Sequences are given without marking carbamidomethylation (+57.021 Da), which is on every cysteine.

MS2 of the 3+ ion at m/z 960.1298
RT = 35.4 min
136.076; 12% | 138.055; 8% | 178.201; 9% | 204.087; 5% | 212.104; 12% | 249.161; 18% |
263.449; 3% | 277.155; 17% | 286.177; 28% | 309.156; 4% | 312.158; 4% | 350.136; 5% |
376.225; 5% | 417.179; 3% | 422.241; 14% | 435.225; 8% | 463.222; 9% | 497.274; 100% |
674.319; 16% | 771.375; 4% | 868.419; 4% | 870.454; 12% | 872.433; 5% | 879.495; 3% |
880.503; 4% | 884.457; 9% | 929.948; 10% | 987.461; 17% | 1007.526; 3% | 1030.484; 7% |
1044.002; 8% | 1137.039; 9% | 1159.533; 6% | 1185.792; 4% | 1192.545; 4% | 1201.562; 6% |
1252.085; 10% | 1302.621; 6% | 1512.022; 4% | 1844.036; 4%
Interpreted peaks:
136.076 Imm-Y
249.161 a2
277.155 b2
376.225 b3
417.179 internal TEW
870.454 y7
872.433 y14^2
929.948 y15^2
987.461 y16^2
1030.484 y8
1044.002 y17^2
1137.039 y18^2
1159.533 y9
1201.562 y19^2
1252.085 y20^2
Call: YLVTEWLN(deam)DKAEKQECPVECPLR
Probability correct: 99%
Other contenders: none close
Formula: C126H196N32O41S2
Theoretical neutral mass: 2877.3677 Da
Intensity explained: 35%
Bonds covered: 11 of 22
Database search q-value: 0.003
From protein: Histone-lysine N-methyltransferase SETD5 (SETD5, Q9C0A6)
Protein positions: 702-724
Species: Homo sapiens
Measured neutral mass: 2877.368 Da
Residues the ladder does not order: Y1-L2, K10-Q14, P17-R23

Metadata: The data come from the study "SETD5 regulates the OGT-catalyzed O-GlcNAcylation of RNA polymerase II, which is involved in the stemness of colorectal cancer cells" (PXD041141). Biological source: Homo sapiens. Conditions of this sample: strain: HEK293T; material: cells, anti-FLAG immunoprecipitate (SETD5 gel band); genotype: Flag-SETD5 and OGT overexpression; treatment: Thiamet-G (OGA inhibitor); extract: anti-FLAG immunoprecipitation, in-gel tryptic digest. Digestion enzyme: trypsin. Data were collected with HCD fragmentation on Orbitrap Fusion Lumos.